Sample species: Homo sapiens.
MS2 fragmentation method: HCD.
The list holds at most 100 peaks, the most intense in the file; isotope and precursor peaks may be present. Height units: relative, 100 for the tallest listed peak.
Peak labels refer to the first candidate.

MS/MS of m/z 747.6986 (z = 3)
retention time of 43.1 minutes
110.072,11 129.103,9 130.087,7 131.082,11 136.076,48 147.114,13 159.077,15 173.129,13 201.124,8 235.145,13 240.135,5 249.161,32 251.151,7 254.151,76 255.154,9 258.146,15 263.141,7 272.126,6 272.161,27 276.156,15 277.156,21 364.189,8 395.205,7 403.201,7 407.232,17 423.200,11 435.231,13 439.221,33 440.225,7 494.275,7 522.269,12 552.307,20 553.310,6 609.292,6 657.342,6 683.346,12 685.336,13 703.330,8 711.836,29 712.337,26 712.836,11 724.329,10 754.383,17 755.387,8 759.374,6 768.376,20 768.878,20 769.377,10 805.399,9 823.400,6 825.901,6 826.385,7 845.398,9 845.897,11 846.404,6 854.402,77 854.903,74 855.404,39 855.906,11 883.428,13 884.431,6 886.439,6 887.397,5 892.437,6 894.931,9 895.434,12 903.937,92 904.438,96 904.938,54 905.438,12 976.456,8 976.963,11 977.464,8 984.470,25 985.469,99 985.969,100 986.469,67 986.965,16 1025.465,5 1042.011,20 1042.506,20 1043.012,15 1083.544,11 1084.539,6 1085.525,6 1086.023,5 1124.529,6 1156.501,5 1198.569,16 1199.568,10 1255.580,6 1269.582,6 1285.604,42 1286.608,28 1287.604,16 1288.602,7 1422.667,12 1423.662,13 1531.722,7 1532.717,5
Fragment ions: 147.114 (y1 +K) | 276.156 (y2 +E) | 439.221 (y3 +Y) | 552.307 (y4 +L) | 683.346 (y5 +M) | 754.383 (y6 +A) | 883.428 (y7 +E) | 984.470 (y8 +T) | 1083.544 (y9 +V) | 1198.569 (y10 +D) | 1285.604 (y11 +S) | 1422.667 (y12 +H) | 711.836 (y12 2+) | 768.376 (y13 2+ +L) | 854.402 (y15 2+ +GD) | 903.937 (y16 2+ +V) | 985.469 (y17 2+ +Y) | 1042.011 (y18 2+ +L) | 1085.525 (y19 2+ +S) | 159.077 (b2 +AS) | 272.161 (b3 +L) | 522.269 (b10 2+) | 845.398 (b16 2+) | 129.103 (y1-H2O) | 130.087 (y1-NH3) | 258.146 (y2-H2O) | 759.374 (y13-H2O 2+) | 845.897 (y15-NH3 2+) | 894.931 (y16-H2O 2+) | 976.456 (y17-H2O 2+) | 976.963 (y17-NH3 2+) | 254.151 (b3-H2O) | 131.082 (a2) | 173.129 (int(SL-CO)) | 201.124 (int(SL)) | 235.145 (int(YV-CO)) | 249.161 (int(LY-CO)) | 251.151 (int(LH)) | 263.141 (int(YV)) | 272.126 (int(VGD)) | 277.156 (int(LY)) | 364.189 (int(SLY)) | 423.200 (int(GDLH)) | 110.072 (imm. H) | 136.076 (imm. Y) | 255.154 (b3-H2O iso1) | 440.225 (y3 iso1) | 553.310 (y4 iso1) | 712.337 (y12 2+ iso1) | 712.836 (y12 2+ iso2) | 755.387 (y6 iso1) | 768.878 (y13 2+ iso1) | 769.377 (y13 2+ iso2) | 846.404 (y15-NH3 2+ iso1) | 854.903 (y15 2+ iso1) | 855.404 (y15 2+ iso2) | 855.906 (y15 2+ iso3) | 884.431 (y7 iso1) | 895.434 (y16-H2O 2+ iso1) | 904.438 (y16 2+ iso1) | 904.938 (y16 2+ iso2) | 905.438 (y16 2+ iso3) | 977.464 (y17-NH3 2+ iso1) | 985.969 (y17 2+ iso1) | 986.469 (y17 2+ iso2) | 986.965 (y17 2+ iso3) | 1042.506 (y18 2+ iso1) | 1043.012 (y18 2+ iso2) | 1084.539 (y9 iso1) | 1086.023 (y19 2+ iso1) | 1199.568 (y10 iso1) | 1286.608 (y11 iso1) | 1287.604 (y11 iso2) | 1288.602 (y11 iso3) | 1423.662 (y12 iso1)
Putative IDs:
1) ASLYVGDLHSDVTEAMLYEK - 99%
Modified residues: none
Elemental formula: C99H153N23O34S
Calculated monoisotopic mass: 2240.0671 Da
Intensity explained: 90%
Source protein: Polyadenylate-binding protein 4 (PABPC4, Q13310)
Residues: 11-30
Taxon: Homo sapiens
Neutral mass: 2240.074 Da
Order not shown by the fragments: G6-D7